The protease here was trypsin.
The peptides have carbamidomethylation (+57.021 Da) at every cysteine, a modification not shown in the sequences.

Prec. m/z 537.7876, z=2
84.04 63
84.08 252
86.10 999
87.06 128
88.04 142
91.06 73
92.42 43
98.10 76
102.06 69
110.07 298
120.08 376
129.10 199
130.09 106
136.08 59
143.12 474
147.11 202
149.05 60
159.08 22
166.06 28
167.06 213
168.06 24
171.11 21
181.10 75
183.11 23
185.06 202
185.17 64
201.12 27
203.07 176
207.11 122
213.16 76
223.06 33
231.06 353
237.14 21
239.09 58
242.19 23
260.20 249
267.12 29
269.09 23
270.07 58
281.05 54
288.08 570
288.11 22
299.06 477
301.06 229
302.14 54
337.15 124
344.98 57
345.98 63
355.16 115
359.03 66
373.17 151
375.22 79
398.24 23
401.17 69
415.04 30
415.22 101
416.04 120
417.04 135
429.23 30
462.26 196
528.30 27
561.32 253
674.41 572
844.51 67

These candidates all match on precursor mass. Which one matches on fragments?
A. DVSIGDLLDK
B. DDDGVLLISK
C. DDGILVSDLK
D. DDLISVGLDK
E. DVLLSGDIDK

Choice C (DDGILVSDLK).

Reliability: 0.99
Interpreted peaks: imm(K-NH3) = 84.08, imm(L/I) = 86.10, a1 = 88.04, y1-H2O = 129.10, y1-NH3 = 130.09, int GI-CO = 143.12, y1 = 147.11, int GI = 171.11, int LV-CO = 185.17, a2 = 203.07, int LV = 213.16, b2 = 231.06, y2-H2O = 242.19, y2 = 260.20, b3-H2O = 270.07, b3 = 288.08, int VSD = 302.14, a4 = 373.17, y3 = 375.22, b4 = 401.17, int LVSD = 415.22, y4 = 462.26, y5 = 561.32, y6 = 674.41, y8 = 844.51